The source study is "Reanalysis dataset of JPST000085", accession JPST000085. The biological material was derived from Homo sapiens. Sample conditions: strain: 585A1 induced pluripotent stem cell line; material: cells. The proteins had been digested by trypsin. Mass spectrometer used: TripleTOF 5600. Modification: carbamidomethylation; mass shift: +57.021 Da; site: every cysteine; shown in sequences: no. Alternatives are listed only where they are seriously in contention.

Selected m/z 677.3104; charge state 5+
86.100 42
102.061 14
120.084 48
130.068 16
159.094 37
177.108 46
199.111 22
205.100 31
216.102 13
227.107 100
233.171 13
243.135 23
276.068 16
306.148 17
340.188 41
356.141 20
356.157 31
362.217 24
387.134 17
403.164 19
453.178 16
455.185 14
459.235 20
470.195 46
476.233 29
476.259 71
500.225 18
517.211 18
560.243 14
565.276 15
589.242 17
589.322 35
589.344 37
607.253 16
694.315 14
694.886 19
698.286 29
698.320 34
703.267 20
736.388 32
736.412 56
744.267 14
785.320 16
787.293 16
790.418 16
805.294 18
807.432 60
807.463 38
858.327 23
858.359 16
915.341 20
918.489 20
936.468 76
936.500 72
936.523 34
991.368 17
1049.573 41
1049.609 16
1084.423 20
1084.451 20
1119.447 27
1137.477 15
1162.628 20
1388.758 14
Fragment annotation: y5 at 589.32, y6 +F at 736.39, y7 +A at 807.43, y8 +E at 936.47, y9 +I at 1049.57, y10 +L at 1162.63, y12 +PE at 1388.76, y12^2 at 694.89, b2 +GF at 205.10, b3 +T at 306.15, y7-NH3 at 790.42, b4-H2O at 403.16, b7-H2O at 703.27, b8-NH3 at 805.29, b9-NH3 at 991.37, b10-H2O at 1119.45, int. PEL at 340.19, int. CPE at 387.13, imm. F at 120.08, imm. W at 159.09
Proposed peptide: GFTDADNTWEPEENLDCPELIEAFLNSQK
Conf.: 0.90
Other candidates: n/a
Mods: only the fixed ones
Formula: C147H216N36O54S
Error: +5.1 ppm
Share of listed intensity explained: 34%
Bonds covered: 9 of 28
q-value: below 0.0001
Residues whose order the peaks leave open: G1-F2, D4-C17, P18-E19, L25-K29